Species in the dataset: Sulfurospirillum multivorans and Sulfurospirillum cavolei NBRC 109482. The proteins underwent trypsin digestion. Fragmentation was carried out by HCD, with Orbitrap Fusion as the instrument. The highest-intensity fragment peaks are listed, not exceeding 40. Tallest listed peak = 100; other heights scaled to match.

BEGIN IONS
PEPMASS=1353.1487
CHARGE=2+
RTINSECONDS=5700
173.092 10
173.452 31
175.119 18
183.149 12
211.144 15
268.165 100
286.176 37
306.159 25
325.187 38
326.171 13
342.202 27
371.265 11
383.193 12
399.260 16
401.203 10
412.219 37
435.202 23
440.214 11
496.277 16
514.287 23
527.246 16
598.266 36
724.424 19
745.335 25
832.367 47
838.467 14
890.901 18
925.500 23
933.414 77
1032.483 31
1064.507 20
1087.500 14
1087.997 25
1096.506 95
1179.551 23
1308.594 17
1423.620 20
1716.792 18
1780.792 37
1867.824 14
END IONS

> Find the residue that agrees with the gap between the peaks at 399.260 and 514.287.
Gap of 115.027 observed, consistent with residue mass 115.027 for aspartate (D).

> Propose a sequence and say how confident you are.
ATIIDPLNSPLM(ox)DEFVTSFYEMR
Match confidence: near certain, 99%

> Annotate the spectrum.
173.092 b2; 175.119 y1; 183.149 internal-PL-CO; 211.144 internal-PL; 268.165 b3-H2O; 286.176 b3; 306.159 y2; 325.187 internal-PLN; 326.171 internal-IDP; 342.202 internal-IID; 371.265 a4; 399.260 b4; 412.219 internal-PLNS; 435.202 y3; 440.214 internal-DPLN; 496.277 b5-H2O; 514.287 b5; 598.266 y4; 724.424 b7; 745.335 y5; 832.367 y6; 838.467 b8; 890.901 y14^2+; 925.500 b9; 933.414 y7; 1032.483 y8; 1064.507 y18-CH4SO^2+; 1087.500 y18-H2O^2+; 1087.997 y18-NH3^2+; 1096.506 y18^2+; 1179.551 y9; 1308.594 y10; 1423.620 y11; 1716.792 y14-CH4SO; 1780.792 y14; 1867.824 y15